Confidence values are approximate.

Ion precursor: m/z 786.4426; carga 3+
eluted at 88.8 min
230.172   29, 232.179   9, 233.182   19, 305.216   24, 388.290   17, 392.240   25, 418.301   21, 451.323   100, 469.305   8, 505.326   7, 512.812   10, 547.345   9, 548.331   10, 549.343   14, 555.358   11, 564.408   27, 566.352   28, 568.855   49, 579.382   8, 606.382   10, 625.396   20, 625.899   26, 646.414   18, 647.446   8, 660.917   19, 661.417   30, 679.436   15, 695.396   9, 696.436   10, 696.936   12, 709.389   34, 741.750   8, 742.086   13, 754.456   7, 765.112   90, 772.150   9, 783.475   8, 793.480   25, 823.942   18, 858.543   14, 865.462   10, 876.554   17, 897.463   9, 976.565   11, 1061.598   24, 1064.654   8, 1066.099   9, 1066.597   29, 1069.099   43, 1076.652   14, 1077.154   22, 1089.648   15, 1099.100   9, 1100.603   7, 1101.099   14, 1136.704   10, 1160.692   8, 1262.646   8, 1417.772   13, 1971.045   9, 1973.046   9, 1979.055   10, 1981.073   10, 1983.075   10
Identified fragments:
451.323 y1
564.408 y2
606.382 b3
1417.772 b11
709.389 b11^2
823.942 b14^2
897.463 b15^2
647.446 y3-64
876.554 y6-64
858.543 b5-17
765.112 precursor-64^3
305.216 intact tag
Suggested sequence: [TMTpro]-TSILRPGGSEDASAM[Oxidation]LK[TMTpro]
Confidence: good, 90%
Mods: a TMTpro tag on the N-terminus, oxidation on M15 and a TMTpro tag on K17; Elemental formula: C88[13C]14H175N23[15N]4O33S; Error: +6.0 ppm; Share of listed intensity explained: 31%; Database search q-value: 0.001; Protein's organism: Mus musculus; Neutral mass: 2356.306 Da; Order taken from the database: T1-I3, L4-D11, A12-A14

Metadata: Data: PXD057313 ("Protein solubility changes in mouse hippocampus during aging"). Derived from Mus musculus. Experimental condition: run type: fraction series; material: hippocampus; fraction: 1. Cleavage enzyme: trypsin. Data were collected with HCD fragmentation on Orbitrap Exploris 480.